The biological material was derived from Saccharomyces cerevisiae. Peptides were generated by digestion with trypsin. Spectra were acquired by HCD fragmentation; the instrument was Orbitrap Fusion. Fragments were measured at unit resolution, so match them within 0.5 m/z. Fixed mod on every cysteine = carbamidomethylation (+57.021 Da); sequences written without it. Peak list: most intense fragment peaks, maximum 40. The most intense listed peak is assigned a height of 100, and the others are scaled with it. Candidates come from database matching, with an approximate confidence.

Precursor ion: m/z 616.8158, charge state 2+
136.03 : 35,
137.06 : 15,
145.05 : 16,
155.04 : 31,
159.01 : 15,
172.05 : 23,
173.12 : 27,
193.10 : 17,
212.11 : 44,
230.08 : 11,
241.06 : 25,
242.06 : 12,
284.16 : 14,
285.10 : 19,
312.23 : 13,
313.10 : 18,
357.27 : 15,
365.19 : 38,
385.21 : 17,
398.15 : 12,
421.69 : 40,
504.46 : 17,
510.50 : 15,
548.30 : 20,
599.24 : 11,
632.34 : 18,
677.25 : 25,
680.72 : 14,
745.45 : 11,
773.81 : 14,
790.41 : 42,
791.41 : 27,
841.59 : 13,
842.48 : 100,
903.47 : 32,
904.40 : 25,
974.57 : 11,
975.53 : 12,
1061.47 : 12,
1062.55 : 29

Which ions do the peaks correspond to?
m/z 136.03: Imm-Y
m/z 155.04: y1 or b2-NH3
m/z 172.05: b2
m/z 241.06: b3-H2O
m/z 284.16: y2
m/z 312.23: b4-H2O
m/z 313.10: b4-NH3
m/z 385.21: y3
m/z 548.30: y4
m/z 677.25: y5
m/z 790.41: y6
m/z 791.41: y6 iso1
m/z 903.47: y7
m/z 974.57: y8
m/z 1061.47: y9 or b10-NH3

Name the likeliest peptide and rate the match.
GNSALLEYTEK(+8)
Certainty: very strong

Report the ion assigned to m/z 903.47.
Ion: y7. m/z: 903.47. Corresponds to the last 7 residues (LLEYTEK), charge 1+.

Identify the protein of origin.
Histidine biosynthesis trifunctional protein (HIS4, P00815), residues 399 to 409.

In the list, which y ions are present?
y2, y3, y4, y5, y6, y7 and y8.